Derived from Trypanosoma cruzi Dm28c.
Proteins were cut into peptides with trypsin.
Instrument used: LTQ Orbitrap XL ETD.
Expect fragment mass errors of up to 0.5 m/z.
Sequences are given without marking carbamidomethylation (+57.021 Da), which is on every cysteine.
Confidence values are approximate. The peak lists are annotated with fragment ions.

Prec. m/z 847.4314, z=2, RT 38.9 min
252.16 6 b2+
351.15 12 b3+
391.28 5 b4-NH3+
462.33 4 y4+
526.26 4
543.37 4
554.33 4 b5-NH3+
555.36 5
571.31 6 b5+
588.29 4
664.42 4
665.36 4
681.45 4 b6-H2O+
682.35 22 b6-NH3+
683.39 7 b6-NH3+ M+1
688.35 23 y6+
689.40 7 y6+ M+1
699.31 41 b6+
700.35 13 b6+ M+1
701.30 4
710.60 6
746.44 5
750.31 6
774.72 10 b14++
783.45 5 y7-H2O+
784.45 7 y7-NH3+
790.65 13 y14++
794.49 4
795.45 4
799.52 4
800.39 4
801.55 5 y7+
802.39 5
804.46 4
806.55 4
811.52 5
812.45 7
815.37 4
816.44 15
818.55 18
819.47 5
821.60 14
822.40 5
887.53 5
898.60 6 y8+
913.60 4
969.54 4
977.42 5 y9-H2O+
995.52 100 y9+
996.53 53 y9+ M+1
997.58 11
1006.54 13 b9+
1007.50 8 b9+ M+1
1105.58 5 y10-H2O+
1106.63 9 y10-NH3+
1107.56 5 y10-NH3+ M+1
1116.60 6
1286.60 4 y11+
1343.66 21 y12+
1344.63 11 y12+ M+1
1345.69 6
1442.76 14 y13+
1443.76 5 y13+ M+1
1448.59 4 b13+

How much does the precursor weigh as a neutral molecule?
The expression (m/z − 1.00728) × 2 evaluates to 1692.848 Da.

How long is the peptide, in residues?
Its length is 15 residues.

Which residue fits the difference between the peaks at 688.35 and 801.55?
The spacing of 113.20 matches leucine or isoleucine (L/I), whose residue mass is 113.08.

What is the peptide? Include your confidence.
NHVGYQPPLPESEVK
Confidence in the match: firm
Could also be: none in contention

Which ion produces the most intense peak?
The ion observed at m/z 995.52 is y9+. It represents the last 9 residues (PPLPESEVK), charge 1+.

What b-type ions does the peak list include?
b2, b3, b5, b6, b9, b13 and b14.